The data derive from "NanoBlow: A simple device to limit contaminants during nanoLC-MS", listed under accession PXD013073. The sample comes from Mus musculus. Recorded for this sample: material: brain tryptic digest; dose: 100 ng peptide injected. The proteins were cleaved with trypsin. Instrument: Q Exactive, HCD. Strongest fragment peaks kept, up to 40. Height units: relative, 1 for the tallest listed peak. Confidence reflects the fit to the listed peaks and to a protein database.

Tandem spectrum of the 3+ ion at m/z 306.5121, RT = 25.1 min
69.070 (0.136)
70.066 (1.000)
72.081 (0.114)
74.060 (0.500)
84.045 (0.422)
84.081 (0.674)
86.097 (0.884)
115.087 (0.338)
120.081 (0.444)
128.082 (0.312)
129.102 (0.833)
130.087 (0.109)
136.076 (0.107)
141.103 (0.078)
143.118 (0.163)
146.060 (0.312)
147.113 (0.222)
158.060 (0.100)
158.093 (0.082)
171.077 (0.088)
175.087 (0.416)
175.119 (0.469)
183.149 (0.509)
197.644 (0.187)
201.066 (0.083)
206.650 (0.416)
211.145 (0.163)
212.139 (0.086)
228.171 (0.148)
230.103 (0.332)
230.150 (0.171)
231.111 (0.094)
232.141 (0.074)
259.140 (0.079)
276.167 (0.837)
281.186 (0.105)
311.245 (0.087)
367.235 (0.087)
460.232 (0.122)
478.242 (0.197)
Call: KTLPSM[Oxidation]PK, uncertain or KEVRETR, outside chance
Ion assignments, assuming the first: 70.066 (immonium P); 74.060 (y1^2); 84.081 (immonium K-NH3); 86.097 (immonium L/I); 129.102 (y1-H2O); 130.087 (y1-NH3); 147.113 (y1); 212.139 (b2-H2O); 230.150 (b2); 231.111 (y4-NH3^2); 478.242 (y4)